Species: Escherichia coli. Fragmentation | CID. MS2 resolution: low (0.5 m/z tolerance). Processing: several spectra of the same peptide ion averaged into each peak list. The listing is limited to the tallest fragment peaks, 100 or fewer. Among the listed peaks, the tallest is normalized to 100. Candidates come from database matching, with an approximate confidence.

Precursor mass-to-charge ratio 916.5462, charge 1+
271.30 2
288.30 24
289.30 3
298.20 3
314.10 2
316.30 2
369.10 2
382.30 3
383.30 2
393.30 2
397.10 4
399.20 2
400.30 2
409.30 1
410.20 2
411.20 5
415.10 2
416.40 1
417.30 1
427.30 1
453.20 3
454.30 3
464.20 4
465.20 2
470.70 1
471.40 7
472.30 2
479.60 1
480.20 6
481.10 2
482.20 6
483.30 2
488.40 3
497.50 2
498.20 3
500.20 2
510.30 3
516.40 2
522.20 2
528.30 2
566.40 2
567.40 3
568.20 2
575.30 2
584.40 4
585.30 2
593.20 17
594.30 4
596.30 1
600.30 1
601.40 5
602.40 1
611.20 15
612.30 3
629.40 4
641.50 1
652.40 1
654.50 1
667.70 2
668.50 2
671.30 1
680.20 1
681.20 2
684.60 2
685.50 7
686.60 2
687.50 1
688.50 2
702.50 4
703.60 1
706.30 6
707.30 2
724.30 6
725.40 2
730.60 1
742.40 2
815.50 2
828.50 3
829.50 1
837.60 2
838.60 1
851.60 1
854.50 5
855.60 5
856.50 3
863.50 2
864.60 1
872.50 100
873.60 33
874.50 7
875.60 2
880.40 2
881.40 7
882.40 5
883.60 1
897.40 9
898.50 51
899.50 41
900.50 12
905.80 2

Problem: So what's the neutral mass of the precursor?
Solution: By the relation M = (m/z − 1.00728) × 1, M is 915.539 Da.

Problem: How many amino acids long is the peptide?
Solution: A total of 8 residues.

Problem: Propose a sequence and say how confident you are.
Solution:
  TITIAELR, probability 99%

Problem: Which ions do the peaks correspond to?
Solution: 288.30: y2 or a3, 611.20: b6-H2O, 612.30: b6-H2O+i, 898.50: precursor-H2O

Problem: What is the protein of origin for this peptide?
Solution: Type II NADH:quinone oxidoreductase (ndh, P00393), residues 93 to 100.